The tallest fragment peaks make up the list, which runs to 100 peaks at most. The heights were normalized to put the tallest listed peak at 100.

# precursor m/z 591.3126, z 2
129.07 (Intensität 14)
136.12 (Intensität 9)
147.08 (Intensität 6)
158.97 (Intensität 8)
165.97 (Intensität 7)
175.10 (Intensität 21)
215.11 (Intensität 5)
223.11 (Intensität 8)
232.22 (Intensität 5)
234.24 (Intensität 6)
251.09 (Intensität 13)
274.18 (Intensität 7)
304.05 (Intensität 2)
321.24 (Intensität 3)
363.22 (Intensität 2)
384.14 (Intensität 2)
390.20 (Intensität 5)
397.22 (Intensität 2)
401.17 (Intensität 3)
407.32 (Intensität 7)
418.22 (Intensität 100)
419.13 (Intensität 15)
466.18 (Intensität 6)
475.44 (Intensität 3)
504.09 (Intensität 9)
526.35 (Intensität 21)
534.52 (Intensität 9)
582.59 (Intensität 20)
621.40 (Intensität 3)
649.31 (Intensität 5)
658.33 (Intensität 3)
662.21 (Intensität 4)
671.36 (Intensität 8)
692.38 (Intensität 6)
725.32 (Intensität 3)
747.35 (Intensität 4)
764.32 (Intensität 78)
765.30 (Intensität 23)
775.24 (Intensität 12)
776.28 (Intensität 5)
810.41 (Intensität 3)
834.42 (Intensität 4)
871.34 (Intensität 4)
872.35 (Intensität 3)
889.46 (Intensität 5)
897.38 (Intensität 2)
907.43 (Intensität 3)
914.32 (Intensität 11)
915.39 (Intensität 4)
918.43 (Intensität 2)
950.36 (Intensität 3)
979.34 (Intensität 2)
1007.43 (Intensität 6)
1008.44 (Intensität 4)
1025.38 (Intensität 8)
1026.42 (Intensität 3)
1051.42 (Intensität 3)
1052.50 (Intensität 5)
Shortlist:
  IHRLEDWGR (99%)
Mass error: +0.4 ppm
Matched intensity: 71%
Bond coverage: 8 of 8
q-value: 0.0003
Order taken from the database: none
Assignments: 175.10 [y1], 232.22 [y2], 418.22 [y3], 662.21 [y5], 775.24 [y6], 466.18 [y7^2], 534.52 [y8^2], 251.09 [b2], 407.32 [b3], 649.31 [b5], 764.32 [b6], 950.36 [b7], 1007.43 [b8], 215.11 [y2-NH3], 401.17 [y3-NH3], 914.32 [y7-NH3], 1051.42 [y8-NH3], 390.20 [b3-NH3], 747.35 [b6-NH3], 223.11 [a2], 582.59 [parent-H2O^2], 158.97 [Imm-W], 419.13 [y3 13C], 765.30 [b6 13C], 776.28 [y6 13C], 915.39 [y7-NH3 13C], 1008.44 [b8 13C]

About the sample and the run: The protease here was trypsin. Spectra were recorded on Orbitrap Fusion using HCD fragmentation. Fragment masses are of low resolution, good to about 0.5 m/z.